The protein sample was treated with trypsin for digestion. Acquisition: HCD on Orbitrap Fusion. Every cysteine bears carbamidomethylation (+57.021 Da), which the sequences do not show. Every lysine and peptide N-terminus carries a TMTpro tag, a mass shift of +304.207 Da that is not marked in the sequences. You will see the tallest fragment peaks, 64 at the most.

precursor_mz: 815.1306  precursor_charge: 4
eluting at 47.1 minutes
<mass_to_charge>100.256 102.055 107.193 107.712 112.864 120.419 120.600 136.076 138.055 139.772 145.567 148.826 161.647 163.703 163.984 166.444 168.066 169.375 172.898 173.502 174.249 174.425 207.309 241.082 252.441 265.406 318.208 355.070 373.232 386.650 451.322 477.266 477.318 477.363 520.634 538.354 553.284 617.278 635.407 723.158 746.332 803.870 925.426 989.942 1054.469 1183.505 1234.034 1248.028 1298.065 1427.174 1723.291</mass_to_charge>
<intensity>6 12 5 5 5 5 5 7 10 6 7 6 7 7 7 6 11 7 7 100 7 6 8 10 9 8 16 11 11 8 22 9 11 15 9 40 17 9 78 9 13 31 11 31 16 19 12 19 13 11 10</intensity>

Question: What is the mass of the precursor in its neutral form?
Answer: First m/z − 1.00728, then × 4: 3256.493 Da.

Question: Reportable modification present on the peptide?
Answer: No modifications to list.

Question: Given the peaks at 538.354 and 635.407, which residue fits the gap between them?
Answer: The peaks are 97.053 apart, matching proline (P) with residue mass 97.053.

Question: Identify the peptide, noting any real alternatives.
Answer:
1. RREDEDEENEWGEEEEEQPSK, 99%

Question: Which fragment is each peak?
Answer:
635.407: y3+
538.354: y2+
989.942: b13++
803.870: b10++
451.322: y1+
1183.505: b16++
1248.028: b17++
553.284: b6++
318.208: y3++
1054.469: b14++
746.332: b15+++
102.055: Imm-E
373.232: y4-H2O++
925.426: b12++
617.278: b12+++